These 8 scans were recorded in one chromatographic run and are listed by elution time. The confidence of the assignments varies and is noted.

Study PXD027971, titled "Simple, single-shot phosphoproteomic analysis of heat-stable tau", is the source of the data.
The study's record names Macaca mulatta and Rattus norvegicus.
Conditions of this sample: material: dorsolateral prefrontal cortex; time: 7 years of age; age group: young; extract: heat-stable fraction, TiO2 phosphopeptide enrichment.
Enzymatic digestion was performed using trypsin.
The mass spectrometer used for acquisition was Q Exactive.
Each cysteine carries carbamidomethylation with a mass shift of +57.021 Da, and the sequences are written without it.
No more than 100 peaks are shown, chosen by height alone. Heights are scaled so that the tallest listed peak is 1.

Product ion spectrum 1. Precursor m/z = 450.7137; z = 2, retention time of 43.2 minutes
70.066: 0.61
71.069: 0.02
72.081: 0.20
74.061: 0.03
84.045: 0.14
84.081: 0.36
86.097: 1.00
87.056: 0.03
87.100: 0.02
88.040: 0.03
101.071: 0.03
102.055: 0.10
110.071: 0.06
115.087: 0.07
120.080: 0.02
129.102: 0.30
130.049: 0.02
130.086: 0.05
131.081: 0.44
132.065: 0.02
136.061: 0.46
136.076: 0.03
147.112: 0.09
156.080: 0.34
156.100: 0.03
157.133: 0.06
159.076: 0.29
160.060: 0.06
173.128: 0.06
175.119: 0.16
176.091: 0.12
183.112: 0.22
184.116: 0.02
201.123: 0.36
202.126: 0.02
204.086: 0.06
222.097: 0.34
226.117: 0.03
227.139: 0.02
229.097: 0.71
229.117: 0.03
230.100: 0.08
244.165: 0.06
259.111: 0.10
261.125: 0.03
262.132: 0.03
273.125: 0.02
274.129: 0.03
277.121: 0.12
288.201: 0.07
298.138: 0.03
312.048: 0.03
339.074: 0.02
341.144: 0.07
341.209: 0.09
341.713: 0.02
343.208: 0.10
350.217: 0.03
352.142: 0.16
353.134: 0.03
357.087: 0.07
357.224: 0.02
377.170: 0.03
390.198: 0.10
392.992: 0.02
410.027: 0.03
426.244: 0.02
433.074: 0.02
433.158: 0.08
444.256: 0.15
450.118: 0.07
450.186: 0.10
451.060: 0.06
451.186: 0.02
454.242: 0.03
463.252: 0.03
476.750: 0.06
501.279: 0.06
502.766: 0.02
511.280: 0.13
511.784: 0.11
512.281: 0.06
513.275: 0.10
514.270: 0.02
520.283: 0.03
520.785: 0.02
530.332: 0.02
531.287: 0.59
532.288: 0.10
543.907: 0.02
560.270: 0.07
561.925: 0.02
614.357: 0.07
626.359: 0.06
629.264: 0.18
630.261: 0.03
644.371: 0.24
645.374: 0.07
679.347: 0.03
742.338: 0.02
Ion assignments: 175.119 y1 +R, 288.201 y2 +L, 629.264 y5 +SS(+79.97)S, 159.076 b2 +SA, 357.224 y3-H2O, 444.256 y4-H3PO4, 531.287 y5-H3PO4, 644.371 y6-H3PO4, 131.081 a2, 244.165 a3, 86.097 imm. L/I, 87.100 imm. L/I 13C, 532.288 y5-H3PO4 13C, 645.374 y6-H3PO4 13C
Putative IDs:
* SALSS(+79.97)SLR - 20%
* SALSSS(+79.97)LR - 10%
* SALS(+79.97)SSLR - 5%
* another sequence or form - 65%

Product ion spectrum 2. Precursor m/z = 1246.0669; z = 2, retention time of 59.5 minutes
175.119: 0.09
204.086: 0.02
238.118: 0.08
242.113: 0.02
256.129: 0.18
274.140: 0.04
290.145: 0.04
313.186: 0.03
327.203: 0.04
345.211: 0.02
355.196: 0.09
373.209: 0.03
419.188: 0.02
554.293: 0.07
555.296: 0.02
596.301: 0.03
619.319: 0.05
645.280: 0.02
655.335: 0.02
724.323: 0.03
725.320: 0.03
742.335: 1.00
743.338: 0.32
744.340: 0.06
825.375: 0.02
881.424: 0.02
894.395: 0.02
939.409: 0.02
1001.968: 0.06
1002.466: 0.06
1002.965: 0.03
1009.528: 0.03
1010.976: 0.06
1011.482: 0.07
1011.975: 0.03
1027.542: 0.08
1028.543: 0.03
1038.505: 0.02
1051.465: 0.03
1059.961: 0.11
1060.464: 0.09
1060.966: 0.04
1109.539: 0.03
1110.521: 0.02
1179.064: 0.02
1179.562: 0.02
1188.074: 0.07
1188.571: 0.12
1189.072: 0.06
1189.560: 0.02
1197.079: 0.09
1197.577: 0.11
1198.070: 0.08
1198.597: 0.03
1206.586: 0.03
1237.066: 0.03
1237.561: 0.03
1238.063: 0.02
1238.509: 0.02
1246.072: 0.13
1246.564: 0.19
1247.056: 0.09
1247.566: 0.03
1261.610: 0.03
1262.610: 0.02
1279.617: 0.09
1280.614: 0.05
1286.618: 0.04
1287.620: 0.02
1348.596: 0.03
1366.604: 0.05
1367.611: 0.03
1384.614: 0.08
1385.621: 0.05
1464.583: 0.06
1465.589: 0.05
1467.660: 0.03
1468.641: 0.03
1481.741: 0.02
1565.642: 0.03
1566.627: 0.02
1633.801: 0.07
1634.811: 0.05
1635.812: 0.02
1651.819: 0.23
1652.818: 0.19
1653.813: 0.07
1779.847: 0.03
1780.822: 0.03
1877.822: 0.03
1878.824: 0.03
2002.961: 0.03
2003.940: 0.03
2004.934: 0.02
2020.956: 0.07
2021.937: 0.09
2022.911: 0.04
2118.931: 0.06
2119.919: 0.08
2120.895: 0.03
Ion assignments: 175.119 y1 +R, 290.145 y2 +D, 419.188 y3 +E, 645.280 y5 +PE, 742.335 y6 +P, 1238.509 y10, 1464.583 y12 +PE, 1565.642 y13 +T, 1877.822 y16 +PSK, 939.409 y16^2, 2118.931 y19 +PGS, 1059.961 y19^2, 274.140 b3 +ATT, 373.209 b4 +V, 1027.542 b11, 1481.741 b15, 724.323 y6-H2O, 825.375 y7-H3PO4, 1366.604 y12-H3PO4, 1467.660 y13-H3PO4, 1779.847 y16-H3PO4, 2020.956 y19-H3PO4, 1010.976 y19-H3PO4^2, 1051.465 y19-NH3^2, 256.129 b3-H2O, 355.196 b4-H2O, 596.301 b7-H2O, 1009.528 b11-H2O, 554.293 b12-NH3^2, 1651.819 b17-H3PO4, 345.211 a4, 1197.079 precursor-H3PO4^2, 1237.066 precursor-H2O^2, 242.113 internal PGS, 313.186 internal PSK, 327.203 internal KTP, 725.320 y6-H2O 13C, 743.338 y6 13C, 744.340 y6 13C2, 1011.482 y19-H3PO4^2 13C, 1028.543 b11 13C, 1060.464 y19^2 13C, 1060.966 y19^2 13C2, 1197.577 precursor-H3PO4^2 13C, 1198.070 precursor-H3PO4^2 13C2, 1237.561 precursor-H2O^2 13C, 1238.063 precursor-H2O^2 13C2, 1367.611 y12-H3PO4 13C, 1465.589 y12 13C, 1652.818 b17-H3PO4 13C, 1653.813 b17-H3PO4 13C2, 1878.824 y16 13C, 2119.919 y19 13C
Putative IDs:
* ATTVPGSPSKTPEEVST(+79.97)PPEEDR - 95%
Modified residues: phosphorylation on T17
Monoisotopic mass: 2490.1163 Da

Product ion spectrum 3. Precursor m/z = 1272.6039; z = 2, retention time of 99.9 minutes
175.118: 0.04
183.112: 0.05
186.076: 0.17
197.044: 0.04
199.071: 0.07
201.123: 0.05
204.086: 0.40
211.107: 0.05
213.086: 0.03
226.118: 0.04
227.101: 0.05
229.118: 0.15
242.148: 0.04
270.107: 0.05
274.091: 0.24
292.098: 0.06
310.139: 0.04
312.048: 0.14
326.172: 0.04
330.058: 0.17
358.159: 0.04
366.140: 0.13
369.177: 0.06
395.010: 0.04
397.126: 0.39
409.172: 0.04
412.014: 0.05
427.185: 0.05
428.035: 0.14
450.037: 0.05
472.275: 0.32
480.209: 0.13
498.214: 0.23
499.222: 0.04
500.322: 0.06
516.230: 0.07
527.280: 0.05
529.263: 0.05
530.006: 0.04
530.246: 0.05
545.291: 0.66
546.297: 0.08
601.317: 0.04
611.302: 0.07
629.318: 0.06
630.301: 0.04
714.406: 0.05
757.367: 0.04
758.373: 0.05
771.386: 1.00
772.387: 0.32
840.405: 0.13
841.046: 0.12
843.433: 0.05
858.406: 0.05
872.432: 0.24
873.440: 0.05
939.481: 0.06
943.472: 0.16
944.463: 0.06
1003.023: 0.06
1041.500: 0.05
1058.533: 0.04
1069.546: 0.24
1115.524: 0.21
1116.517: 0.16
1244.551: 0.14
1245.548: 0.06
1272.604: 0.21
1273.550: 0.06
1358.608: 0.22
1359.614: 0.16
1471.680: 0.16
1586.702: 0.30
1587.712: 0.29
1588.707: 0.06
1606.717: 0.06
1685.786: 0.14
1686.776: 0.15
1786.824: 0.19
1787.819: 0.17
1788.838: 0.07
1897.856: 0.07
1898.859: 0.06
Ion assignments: none
Putative IDs: no confident match

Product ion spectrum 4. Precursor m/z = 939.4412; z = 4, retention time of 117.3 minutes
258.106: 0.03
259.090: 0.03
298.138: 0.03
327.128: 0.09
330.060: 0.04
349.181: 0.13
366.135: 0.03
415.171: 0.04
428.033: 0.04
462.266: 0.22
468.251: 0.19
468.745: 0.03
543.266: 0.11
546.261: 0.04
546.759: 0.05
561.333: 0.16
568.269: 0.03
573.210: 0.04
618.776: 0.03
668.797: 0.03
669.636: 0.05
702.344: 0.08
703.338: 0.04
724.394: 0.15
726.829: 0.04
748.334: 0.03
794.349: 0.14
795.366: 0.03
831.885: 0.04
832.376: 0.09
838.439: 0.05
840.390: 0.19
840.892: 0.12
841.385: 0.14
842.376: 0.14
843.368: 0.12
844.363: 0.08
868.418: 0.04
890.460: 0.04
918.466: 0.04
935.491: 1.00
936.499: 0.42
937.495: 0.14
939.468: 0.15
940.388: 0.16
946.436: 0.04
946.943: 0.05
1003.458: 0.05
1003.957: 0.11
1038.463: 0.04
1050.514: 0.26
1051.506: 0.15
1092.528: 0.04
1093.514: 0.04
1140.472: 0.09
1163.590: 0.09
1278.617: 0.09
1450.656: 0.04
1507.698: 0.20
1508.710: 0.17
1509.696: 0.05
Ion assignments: none
Putative IDs: unknown

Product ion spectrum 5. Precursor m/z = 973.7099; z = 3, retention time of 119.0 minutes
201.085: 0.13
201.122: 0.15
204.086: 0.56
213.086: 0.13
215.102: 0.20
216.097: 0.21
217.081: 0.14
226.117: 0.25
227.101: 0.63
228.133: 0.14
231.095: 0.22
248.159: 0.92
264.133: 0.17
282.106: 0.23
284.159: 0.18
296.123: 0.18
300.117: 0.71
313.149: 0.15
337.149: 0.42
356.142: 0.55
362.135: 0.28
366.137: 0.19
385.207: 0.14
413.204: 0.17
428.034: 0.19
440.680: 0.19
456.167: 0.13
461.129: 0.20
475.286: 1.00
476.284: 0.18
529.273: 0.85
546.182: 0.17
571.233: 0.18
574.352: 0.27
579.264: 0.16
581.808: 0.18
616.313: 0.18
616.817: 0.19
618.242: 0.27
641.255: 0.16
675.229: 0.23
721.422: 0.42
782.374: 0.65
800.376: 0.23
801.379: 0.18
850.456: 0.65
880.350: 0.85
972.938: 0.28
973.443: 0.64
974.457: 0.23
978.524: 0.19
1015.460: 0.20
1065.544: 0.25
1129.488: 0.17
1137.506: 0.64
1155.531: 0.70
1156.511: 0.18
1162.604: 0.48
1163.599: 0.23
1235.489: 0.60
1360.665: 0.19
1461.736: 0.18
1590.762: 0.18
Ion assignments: 248.159 y2 +TK, 475.286 y4 +NI, 574.352 y5 +V, 721.422 y6 +F, 850.456 y7 +E, 978.524 y8 +Q, 1065.544 y9 +S, 1162.604 y10 +P, 581.808 y10^2, 215.102 b2 +DV, 362.135 b3 +M(+15.99), 616.313 y11-H3PO4^2, 1360.665 y12-H3PO4, 1590.762 y14-H3PO4, 546.182 b5-H3PO4, 675.229 b6-H3PO4, 313.149 internal PSQ, 476.284 y4 13C, 616.817 y11-H3PO4^2 13C, 1163.599 y10 13C
Putative IDs:
* DVM(+15.99)S(+79.97)DETNNEETES(+79.97)PSQEFVNITK - 75%
* DVM(+15.99)SDET(+79.97)NNEETES(+79.97)PSQEFVNITK - 15%

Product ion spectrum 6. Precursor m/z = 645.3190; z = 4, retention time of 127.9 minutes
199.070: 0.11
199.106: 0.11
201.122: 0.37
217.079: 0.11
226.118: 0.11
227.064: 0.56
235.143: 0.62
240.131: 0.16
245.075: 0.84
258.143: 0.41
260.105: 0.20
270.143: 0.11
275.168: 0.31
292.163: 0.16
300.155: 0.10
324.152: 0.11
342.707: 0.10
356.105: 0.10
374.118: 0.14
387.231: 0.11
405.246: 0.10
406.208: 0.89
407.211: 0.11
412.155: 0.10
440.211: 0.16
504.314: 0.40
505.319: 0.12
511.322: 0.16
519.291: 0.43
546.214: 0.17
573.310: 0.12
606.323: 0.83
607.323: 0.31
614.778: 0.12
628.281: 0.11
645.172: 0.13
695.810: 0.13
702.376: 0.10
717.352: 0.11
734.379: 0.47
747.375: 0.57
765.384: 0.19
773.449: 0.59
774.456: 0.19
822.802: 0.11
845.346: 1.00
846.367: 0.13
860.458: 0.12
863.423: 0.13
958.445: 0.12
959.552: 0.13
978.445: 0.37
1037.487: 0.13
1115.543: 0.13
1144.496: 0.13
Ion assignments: 275.168 y2 +QK, 406.208 y3 +M, 519.291 y4 +I, 606.323 y5 +S, 734.379 y6 +Q, 863.423 y7 +E, 978.445 y8 +D, 504.314 b4, 773.449 b7 +PTA, 387.231 b7^2, 959.552 b9 +VS, 258.143 y2-NH3, 717.352 y6-NH3, 845.346 y14-NH3^2, 342.707 b6-H2O^2, 235.143 a2, 199.070 internal TD-H2O, 199.106 internal PT, 201.122 internal SL, 217.079 internal TD, 227.064 internal DE-H2O, 245.075 internal DE, 260.105 internal MQ, 270.143 internal PTA, 292.163 internal YK, 405.246 internal YKL, 407.211 y3 13C, 505.319 b4 13C, 607.323 y5 13C, 774.456 b7 13C
Putative IDs:
* VYKLPTAVSLYS(+79.97)PTDEQSIMQK - 65%
* VYKLPTAVS(+79.97)LYSPTDEQSIMQK - 10%
* VYKLPTAVSLY(+79.97)SPTDEQSIMQK - 5%
* VYKLPTAVSLYSPT(+79.97)DEQSIMQK - 5%

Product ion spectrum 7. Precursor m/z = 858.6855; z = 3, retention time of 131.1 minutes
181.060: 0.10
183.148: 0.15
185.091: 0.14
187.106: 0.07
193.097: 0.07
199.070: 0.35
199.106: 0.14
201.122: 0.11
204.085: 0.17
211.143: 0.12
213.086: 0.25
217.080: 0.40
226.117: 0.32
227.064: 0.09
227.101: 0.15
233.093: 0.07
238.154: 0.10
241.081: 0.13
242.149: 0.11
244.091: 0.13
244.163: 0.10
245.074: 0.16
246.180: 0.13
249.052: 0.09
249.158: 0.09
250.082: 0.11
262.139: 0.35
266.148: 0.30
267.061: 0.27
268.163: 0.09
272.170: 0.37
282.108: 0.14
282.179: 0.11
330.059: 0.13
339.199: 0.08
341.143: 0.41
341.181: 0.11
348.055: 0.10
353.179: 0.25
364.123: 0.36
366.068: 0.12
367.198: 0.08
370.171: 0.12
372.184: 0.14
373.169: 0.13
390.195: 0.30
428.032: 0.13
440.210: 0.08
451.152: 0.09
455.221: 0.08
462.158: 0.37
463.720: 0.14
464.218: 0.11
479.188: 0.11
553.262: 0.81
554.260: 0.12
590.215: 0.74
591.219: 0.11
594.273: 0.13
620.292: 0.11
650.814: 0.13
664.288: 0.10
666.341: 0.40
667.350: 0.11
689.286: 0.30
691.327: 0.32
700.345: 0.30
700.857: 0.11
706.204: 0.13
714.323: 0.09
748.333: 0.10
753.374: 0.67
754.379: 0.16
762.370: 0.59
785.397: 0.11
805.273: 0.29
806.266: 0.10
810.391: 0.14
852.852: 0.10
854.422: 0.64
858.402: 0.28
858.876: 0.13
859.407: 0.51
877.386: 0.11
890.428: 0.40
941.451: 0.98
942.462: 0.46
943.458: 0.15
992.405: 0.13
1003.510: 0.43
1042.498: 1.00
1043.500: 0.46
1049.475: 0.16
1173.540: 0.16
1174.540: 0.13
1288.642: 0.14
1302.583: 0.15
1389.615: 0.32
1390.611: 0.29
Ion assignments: 262.139 y2 +DK, 390.195 y3 +Q, 553.262 y4 +Y, 666.341 y5 +L, 753.374 y6 +S, 854.422 y7 +T, 941.451 y8 +S, 1042.498 y9 +T, 1173.540 y10 +M, 1302.583 y11 +E, 1389.615 y12 +S, 372.184 y3-H2O, 373.169 y3-NH3, 199.070 b2-NH3, 366.068 b3-NH3, 706.204 b6-NH3, 805.273 b7-NH3, 341.143 internal PDQ, 364.123 internal VS(+79.97)P, 440.210 internal PDQV, 554.260 y4 13C, 667.350 y5 13C, 754.379 y6 13C, 942.462 y8 13C, 943.458 y8 13C2, 1043.500 y9 13C, 1174.540 y10 13C, 1390.611 y12 13C
Putative IDs:
* QSS(+79.97)PDQVS(+79.97)PVSEMTSTSLYQDK - 90%
* QS(+79.97)SPDQVS(+79.97)PVSEMTSTSLYQDK - 5%
Modified residues: phosphorylation on S3 and phosphorylation on S8
Monoisotopic mass: 2573.0282 Da

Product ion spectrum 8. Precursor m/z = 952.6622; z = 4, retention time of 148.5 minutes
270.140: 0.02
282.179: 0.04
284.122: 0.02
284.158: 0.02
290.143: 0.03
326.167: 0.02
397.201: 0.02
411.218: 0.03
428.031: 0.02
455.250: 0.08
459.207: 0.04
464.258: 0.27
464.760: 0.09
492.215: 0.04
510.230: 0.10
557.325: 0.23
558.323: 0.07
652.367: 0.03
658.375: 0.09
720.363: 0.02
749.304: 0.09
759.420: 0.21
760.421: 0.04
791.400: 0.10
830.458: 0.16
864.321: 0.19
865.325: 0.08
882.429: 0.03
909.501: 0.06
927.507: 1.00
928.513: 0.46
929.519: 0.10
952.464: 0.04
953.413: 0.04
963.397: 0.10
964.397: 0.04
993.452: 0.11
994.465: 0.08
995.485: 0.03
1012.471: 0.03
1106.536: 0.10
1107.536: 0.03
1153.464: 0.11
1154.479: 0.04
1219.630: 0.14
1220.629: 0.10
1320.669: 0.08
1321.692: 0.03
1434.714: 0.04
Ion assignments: 557.325 y5, 658.375 y6 +T, 759.420 y7 +T, 830.458 y8 +A, 927.507 y9 +P, 464.258 y9^2, 510.230 b5, 720.363 b7 +PL, 791.400 b8 +A, 993.452 b10 +SD, 1106.536 b11 +I, 1219.630 b12 +L, 1320.669 b13 +T, 1434.714 b14 +N, 909.501 y9-H2O, 455.250 y9-H2O^2, 492.215 b5-H2O, 282.179 internal PLA, 411.218 internal PALE, 464.760 y9^2 13C, 558.323 y5 13C, 760.421 y7 13C, 928.513 y9 13C, 929.519 y9 13C2, 1107.536 b11 13C, 1220.629 b12 13C
Putative IDs:
* GHDLSPLASDILTNTS(+79.97)GS(+79.97)M(+15.99)DEGDDYLPATTPALEK - 35%
* GHDLSPLASDILTNT(+79.97)S(+79.97)GSM(+15.99)DEGDDYLPATTPALEK - 15%
* GHDLSPLASDILTNT(+79.97)SGS(+79.97)M(+15.99)DEGDDYLPATTPALEK - 15%
* GHDLSPLASDILTNTS(+79.97)GSM(+15.99)DEGDDY(+79.97)LPATTPALEK - 10%
* another sequence or form - 25%